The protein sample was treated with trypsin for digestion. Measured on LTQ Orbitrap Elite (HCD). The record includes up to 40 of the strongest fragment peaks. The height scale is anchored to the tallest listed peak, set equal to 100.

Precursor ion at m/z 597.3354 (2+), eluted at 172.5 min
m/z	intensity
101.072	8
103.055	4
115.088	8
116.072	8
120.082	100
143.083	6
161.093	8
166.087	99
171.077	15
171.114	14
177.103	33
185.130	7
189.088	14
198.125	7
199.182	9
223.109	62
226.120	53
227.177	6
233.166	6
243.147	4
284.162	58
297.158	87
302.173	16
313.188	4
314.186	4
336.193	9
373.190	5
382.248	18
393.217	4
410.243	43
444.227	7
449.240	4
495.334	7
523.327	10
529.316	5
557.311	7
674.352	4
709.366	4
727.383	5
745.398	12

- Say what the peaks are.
  101.07: imm. Q
120.08: imm. F
161.09: a2
166.09: y1
171.08: b2-H2O
171.11: internal-LG
185.13: internal-AI
189.09: b2
198.13: internal-PQ-CO
199.18: internal-IL-CO
223.11: y2
226.12: internal-PQ
227.18: internal-IL
284.16: b3-H2O
297.16: internal-PQA
302.17: b3
313.19: internal-QAI
336.19: y3
373.19: internal-FPQ
410.24: internal-PQAI
444.23: internal-FPQA
449.24: b4
523.33: internal-PQAIL
674.35: b6
727.38: b7-H2O
745.40: b7

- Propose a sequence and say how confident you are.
  STLFPQAILGF
Certainty: 99%

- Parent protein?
  ATP synthase subunit 9, mitochondrial (ATP9, Q9B8D5), residues 45 to 55.

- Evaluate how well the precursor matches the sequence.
  Calculated m/z 597.3319 implies an error of +5.9 ppm.